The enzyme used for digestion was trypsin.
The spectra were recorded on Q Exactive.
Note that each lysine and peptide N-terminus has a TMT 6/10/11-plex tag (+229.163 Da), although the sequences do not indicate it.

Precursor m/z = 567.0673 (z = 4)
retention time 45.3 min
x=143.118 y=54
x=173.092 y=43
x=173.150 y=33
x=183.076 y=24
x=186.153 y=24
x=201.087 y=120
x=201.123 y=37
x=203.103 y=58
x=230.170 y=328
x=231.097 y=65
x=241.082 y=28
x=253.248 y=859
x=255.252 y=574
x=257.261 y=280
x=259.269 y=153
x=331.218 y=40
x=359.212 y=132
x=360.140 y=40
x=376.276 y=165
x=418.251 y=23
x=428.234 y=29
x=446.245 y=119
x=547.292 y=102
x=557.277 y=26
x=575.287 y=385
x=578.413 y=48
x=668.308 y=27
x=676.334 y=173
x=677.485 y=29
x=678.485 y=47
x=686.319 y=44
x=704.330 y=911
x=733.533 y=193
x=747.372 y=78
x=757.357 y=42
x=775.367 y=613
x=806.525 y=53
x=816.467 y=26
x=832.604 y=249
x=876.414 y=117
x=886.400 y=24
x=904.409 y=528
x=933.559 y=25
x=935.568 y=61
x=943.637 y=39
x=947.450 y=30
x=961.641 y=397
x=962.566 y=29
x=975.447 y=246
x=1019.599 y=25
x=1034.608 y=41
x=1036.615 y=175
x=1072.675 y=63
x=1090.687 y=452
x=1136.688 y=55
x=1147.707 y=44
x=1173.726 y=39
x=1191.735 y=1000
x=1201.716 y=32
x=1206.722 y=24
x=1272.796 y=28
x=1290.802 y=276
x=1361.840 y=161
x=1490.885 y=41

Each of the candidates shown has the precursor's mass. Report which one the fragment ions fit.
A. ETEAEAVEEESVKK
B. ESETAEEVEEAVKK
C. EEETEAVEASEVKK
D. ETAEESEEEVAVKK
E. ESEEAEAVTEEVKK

Pick E, ESEEAEAVTEEVKK. A count of matched b and y ions gives 4 for A, 9 for B, 5 for C, 5 for D and 16 for E.

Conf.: near certain
Assignments:
mz,ion
376.276,y1
733.533,y2
832.604,y3
961.641,y4
1090.687,y5
1191.735,y6
1290.802,y7
1361.840,y8
1490.885,y9
359.212,b1
446.245,b2
575.287,b3
704.330,b4
775.367,b5
904.409,b6
975.447,b7
943.637,y4-H2O
1072.675,y5-H2O
1173.726,y6-H2O
1272.796,y7-H2O
428.234,b2-H2O
557.277,b3-H2O
686.319,b4-H2O
757.357,b5-H2O
886.400,b6-H2O
331.218,a1
418.251,a2
547.292,a3
676.334,a4
747.372,a5
876.414,a6
947.450,a7
173.092,int. EA-CO
183.076,int. EA-H2O
201.087,int. EA
201.123,int. VT
203.103,int. TE-CO
231.097,int. TE
360.140,int. TEE
230.170,whole tag